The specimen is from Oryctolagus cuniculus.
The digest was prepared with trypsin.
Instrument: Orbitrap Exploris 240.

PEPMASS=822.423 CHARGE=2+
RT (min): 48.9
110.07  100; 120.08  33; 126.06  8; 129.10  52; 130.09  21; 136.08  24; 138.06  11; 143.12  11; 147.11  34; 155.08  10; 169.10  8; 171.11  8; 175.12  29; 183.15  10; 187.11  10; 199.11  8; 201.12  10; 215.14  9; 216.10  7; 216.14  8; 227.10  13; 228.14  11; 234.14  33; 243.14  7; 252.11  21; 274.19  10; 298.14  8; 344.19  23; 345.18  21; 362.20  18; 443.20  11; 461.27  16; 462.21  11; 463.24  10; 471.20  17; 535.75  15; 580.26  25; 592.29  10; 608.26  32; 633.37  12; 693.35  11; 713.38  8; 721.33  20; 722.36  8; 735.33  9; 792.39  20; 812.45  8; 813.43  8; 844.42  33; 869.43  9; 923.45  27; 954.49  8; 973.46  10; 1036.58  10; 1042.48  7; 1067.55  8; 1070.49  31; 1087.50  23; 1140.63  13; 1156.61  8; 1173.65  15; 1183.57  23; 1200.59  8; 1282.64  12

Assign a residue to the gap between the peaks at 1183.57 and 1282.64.
Gap: 99.07 | Match: valine (V) | Residue mass: 99.07

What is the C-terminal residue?
Lysine, i.e. K.

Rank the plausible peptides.
#1 GEFHHIAMFLVQSK - 99%

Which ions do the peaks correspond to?
H immonium at 110.07, F immonium at 120.08, y1-18 at 129.10, y1-17 at 130.09, y1 at 147.11, int. QS at 216.10, y2-18 at 216.14, int. VQ at 228.14, y2 at 234.14, y3-18 at 344.19, y3-17 at 345.18, y3 at 362.20, a4 at 443.20, y4 at 461.27, b8^2+ at 462.21, int. IAMF at 463.24, b4 at 471.20, b9^2+ at 535.75, a5 at 580.26, b10^2+ at 592.29, b5 at 608.26, b7 at 792.39, y9 at 1036.58, b9 at 1070.49, y10-17 at 1156.61, y10 at 1173.65, b10 at 1183.57, b11 at 1282.64

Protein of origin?
Dipeptidyl peptidase like 10 (DPP10, G1TM04), residues 382 to 395.

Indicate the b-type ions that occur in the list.
b4, b5, b7, b8, b9, b10 and b11.